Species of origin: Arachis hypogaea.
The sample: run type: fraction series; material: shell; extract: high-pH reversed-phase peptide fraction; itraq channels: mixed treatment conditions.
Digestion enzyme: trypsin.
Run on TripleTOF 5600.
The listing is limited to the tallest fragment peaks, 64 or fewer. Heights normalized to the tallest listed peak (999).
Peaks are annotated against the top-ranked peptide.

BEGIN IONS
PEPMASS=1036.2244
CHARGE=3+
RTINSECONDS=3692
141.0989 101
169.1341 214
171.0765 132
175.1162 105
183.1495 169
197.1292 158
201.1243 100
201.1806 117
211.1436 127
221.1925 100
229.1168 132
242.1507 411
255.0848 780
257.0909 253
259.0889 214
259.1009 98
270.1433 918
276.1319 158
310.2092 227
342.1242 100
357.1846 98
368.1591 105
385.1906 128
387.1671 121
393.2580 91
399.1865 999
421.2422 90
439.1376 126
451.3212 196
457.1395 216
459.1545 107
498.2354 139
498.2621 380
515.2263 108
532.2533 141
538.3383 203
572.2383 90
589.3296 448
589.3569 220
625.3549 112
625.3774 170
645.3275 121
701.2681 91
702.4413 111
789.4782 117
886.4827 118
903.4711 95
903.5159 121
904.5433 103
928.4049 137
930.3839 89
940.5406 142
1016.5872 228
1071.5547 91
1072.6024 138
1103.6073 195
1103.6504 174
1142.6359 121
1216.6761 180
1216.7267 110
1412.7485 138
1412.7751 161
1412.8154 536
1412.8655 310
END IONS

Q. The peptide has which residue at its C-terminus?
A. Arginine, R.

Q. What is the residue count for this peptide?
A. Peptide length = 29 residues.

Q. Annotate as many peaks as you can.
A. y1 at 175.1162, y5 at 589.3569, y6 at 702.4413, y8 at 903.5159, y9 at 1016.5872, y10 at 1103.6073, y11 at 1216.7267, y13 at 1412.8154, y21++ at 1103.6504, b2 at 171.0765, b3 at 270.1433, b4 at 399.1865, b5 at 498.2621, b6 at 645.3275, y8-NH3 at 886.4827, a3 at 242.1507, FQQQ internal at 532.2533

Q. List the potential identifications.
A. {"[Acetyl]-GAVEVFQQQPLVVDAAPVLSLNSLPLGFR": "very high"}

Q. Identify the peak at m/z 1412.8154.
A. The peak at m/z 1412.8154 is y13: the last 13 residues (PVLSLNSLPLGFR), charge 1+.

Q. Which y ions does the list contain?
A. y1, y5, y6, y8, y9, y10, y11, y13 and y21.

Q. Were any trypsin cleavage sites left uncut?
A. No, none.